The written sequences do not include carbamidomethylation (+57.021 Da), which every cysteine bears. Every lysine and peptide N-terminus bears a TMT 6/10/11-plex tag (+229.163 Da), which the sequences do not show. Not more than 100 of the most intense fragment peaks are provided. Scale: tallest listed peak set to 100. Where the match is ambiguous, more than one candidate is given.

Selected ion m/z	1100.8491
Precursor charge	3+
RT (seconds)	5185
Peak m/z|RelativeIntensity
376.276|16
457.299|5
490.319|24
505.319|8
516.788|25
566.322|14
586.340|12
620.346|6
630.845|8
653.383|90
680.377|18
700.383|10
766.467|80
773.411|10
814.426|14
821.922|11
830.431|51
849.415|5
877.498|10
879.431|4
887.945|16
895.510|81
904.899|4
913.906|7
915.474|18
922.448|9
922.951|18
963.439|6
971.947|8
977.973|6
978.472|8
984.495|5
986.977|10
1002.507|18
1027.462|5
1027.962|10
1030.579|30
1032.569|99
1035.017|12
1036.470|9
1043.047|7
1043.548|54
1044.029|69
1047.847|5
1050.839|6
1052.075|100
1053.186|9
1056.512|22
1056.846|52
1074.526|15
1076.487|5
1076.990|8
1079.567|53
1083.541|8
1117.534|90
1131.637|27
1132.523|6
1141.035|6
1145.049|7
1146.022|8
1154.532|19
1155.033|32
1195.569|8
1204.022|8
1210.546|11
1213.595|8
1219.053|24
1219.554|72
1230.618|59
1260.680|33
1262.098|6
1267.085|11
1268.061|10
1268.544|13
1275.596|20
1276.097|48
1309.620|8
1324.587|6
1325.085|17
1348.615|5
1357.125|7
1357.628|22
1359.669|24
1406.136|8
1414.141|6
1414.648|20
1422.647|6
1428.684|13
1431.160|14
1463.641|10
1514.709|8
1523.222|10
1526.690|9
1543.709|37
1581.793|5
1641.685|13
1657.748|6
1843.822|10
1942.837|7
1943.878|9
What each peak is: y1 +K 376.28; y2 +N 490.32; y3 +Y 653.38; y4 +I 766.47; y5 +E 895.51; y6 +H 1032.57; y6^2 516.79; y7 +V 1131.64; y7^2 566.32; y8 +E 1260.68; y8^2 630.85; y9^2 +V 680.38; y11^2 +GE 773.41; y12^2 +N 830.43; y13^2 +D 887.95; b2 +IN 457.30; b3 +E 586.34; b4 +N 700.38; b5 +N 814.43; b6 +T 915.47; b7 +S 1002.51; b8 +D 1117.53; b9 +I 1230.62; b10 +E 1359.67; b12 +S(ph)D 1641.69; b21^2 1324.59; y5-18 877.50; y12-17^2 821.92; y13-17^2 879.43; y14-98^2 922.45; y15-98^2 986.98; y15-17^2 1027.46; b7-18 984.50; b9-17 1213.60; b11-98 1428.68; b12-98 1543.71; b13-98 1657.75; b15-98 1843.82; b19-98^2 1154.53; b20-98^2 1219.05; b21-98^2 1275.60; b22-98^2 1357.13; b23-98^2 1414.14; y14-98^2+i 922.95; y15-17^2+i 1027.96; b19-98^2+i 1155.03; b21-98^2+i 1276.10; b21^2+i 1325.09; b23-98^2+i 1414.65
Assignment: INENNTSDIES(ph)DNGEVEVHEIYNK (very strong, 99%)
PTMs: phosphorylation on S11
Monoisotopic mass: 3299.5237 Da
Source protein: Lysine decarboxylase-like protein, putative (PF3D7_0413700, Q8I1V0)
Order not fixed by the main ion series: I1-N2, G14-E15

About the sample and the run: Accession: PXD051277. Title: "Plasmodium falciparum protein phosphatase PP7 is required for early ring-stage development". Taxon: Plasmodium falciparum 3D7. Conditions of this sample: strain: 3D7 DiCre PP7-HA:loxP; material: schizonts (saponin-lysed parasite pellet); medium: RPMI 1640 with Albumax II in human erythrocytes; extract: SMOAC phosphopeptide enrichment, basic reversed-phase fractionation; tmt channels: vehicle (DMSO) vs rapamycin-induced PP7 disruption, 5 each; fraction: fraction 4. Digest: trypsin. The measurements used Orbitrap Eclipse as the mass spectrometer and CID for fragmentation.